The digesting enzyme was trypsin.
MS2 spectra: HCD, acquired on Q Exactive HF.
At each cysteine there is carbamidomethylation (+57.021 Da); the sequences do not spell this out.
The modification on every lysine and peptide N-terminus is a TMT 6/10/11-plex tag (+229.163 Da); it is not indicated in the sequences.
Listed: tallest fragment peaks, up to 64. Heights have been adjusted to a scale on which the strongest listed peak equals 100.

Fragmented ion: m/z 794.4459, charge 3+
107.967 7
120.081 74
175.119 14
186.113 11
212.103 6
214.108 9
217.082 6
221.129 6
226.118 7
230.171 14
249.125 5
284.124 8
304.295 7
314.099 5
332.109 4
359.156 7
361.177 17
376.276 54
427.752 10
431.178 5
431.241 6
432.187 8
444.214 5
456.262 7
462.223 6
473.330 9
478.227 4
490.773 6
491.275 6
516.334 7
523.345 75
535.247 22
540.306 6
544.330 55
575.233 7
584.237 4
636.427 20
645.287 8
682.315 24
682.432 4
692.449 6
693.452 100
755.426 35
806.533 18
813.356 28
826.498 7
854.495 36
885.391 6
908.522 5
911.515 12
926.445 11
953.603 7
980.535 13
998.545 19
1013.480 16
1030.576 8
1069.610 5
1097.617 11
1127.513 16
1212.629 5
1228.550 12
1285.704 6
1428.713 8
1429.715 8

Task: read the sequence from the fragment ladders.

The 3+ precursor at m/z 794.4459 corresponds to a neutral mass of 2380.316 Da.

y series read C-terminus first; origin at water plus a proton (19.018):
y1 376.276: +357.258 = K(+229.16)
y2 523.345: +147.069 = F
y3 636.427: +113.082 = L/I
y4 693.452: +57.025 = G
y5 806.533: +113.081 = L/I
y6 953.603: +147.070 = F
What remains between the final y ion and the whole peptide (MH+)? 1427.72 = an unresolved gap

Start at 1.007 (a proton) and follow the b series from the N-terminus:
b2 431.241: +430.234 = a gap that fits N + S, after taking off the terminal +229.16 (order open)
b3 544.330: +113.089 = L/I
b5 755.426: +211.096 = a gap that fits N + P (order open)
b6 854.495: +99.069 = V
b7 911.515: +57.020 = G
b8 998.545: +87.030 = S
b9 1097.617: +99.072 = V
b? 1428.713: +331.096 = an unresolved gap

Sequence with mass gaps: [430.234]L[211.096]VGSV[331.096]FLGLFK. L = Leu or Ile.

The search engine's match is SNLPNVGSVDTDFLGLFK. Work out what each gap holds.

(+229.16)-SN weighs 430.238, for the gap of 430.234.
PN weighs 211.096, for the gap of 211.096.
DTD weighs 331.102, for the gap of 331.096.
Its calculated mass is 2380.304 Da, and the precursor gives 2380.316.

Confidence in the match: confident
Identified fragments:
120.081	F immonium
212.103	internal-PN
217.082	internal-DT
230.171	cleaved tag
314.099	internal-DTD-H2O
332.109	internal-DTD
359.156	internal-GSVD
376.276	y1
431.178	internal-VDTD
431.241	b2
516.334	a3
523.345	y2
544.330	b3
636.427	y3
693.452	y4
755.426	b5
806.533	y5
826.498	a6
854.495	b6
911.515	b7
953.603	y6
980.535	b8-H2O
998.545	b8
1097.617	b9
1428.713	b12
1429.715	b12 isotope